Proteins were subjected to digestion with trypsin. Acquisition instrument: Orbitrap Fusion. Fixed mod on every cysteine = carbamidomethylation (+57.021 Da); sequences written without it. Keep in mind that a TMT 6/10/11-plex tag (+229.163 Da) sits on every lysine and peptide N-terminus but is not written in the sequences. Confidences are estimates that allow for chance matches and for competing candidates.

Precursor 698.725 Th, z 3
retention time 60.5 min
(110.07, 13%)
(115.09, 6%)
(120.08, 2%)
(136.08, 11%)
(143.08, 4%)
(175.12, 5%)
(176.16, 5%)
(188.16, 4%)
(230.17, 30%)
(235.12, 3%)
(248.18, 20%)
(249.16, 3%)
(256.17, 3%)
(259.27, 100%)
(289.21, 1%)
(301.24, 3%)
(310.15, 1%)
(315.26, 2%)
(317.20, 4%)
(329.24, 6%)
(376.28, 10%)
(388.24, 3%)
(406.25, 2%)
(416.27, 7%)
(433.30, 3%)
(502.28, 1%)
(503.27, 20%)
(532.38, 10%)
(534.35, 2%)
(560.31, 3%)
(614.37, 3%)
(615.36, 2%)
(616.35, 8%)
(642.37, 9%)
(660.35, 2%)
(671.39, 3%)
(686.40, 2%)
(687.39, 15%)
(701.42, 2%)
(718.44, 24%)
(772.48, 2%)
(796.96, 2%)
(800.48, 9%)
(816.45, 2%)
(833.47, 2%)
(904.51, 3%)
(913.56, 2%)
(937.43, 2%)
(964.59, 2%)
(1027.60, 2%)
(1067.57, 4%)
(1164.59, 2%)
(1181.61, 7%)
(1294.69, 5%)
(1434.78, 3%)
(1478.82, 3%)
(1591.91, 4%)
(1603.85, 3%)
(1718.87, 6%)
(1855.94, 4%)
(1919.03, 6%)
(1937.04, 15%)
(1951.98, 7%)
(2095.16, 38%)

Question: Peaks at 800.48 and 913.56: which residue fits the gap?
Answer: The gap amounts to 113.08; the matching residue is leucine or isoleucine (L/I) at residue mass 113.08.

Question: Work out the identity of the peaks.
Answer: 230.17 (intact tag); 718.44 (y4); 503.27 (b3); 687.39 (b5); 136.08 (immonium Y); 532.38 (y2); 800.48 (b6); 616.35 (b4); 1181.61 (y8); 175.12 (y1); 1294.69 (y9); 1067.57 (y7); 1591.91 (y12); 317.20 (b1); 1478.82 (y11); 904.51 (y6); 388.24 (b2); 701.42 (y4-NH3); 913.56 (b7); 833.47 (y5); 1164.59 (y8-NH3); 816.45 (y5-NH3); 772.48 (a6); 1027.60 (b8); 289.21 (a1)

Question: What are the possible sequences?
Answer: SAN(+0.98)IALINYADGEKR
Certainty: 99%